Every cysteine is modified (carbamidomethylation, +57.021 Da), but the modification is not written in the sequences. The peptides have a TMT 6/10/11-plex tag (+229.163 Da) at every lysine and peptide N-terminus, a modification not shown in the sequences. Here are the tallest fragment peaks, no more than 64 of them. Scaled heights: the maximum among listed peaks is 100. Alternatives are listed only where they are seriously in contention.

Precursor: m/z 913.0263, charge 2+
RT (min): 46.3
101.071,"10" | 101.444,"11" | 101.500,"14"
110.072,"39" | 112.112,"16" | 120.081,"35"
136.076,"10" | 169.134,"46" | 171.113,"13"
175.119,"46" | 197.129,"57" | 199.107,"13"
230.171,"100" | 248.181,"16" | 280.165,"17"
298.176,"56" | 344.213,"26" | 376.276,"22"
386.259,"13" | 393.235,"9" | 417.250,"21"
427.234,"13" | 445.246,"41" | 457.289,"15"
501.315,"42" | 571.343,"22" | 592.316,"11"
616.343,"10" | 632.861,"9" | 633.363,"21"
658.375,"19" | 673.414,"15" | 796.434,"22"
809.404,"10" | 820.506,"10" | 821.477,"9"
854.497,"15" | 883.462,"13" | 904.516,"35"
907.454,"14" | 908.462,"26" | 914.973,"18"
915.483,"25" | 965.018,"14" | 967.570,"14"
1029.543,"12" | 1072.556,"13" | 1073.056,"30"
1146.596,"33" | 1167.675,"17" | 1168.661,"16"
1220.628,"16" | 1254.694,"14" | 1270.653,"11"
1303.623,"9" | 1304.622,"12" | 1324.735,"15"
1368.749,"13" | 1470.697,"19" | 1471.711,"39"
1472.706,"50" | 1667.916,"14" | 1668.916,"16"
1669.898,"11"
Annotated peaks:
230.17: cleaved tag
175.12: y1
501.32: y4
904.52: precursor-NH3++
344.21: b1
571.34: b3
658.38: b4
1167.68: y10
854.50: b6
1324.74: b10
967.57: b7
1368.75: y12
616.34: y5
Candidates:
* NLNSPVLLEDNVIR - very high, 99%
Monoisotopic mass: 1824.0308 Da | Cleavages seen: 9 of 13 | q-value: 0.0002 | From protein: Similar to GPI7 (Predicted) (Pigg, A6KPG3) | Species: Rattus norvegicus | Order taken from the database: P5-V6, L8-E9, N11-I13

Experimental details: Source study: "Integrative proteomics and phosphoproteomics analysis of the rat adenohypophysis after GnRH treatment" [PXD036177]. The material is from Rattus norvegicus. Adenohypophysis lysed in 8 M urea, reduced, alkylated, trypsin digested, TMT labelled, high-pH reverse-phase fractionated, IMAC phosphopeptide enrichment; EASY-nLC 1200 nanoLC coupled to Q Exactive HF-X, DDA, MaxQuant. Conditions of this sample: material: adenohypophysis; multiplexed conditions: negative control and GnRH (gonadorelin) treated. Proteins were subjected to digestion with trypsin. How were the ions fragmented? By HCD.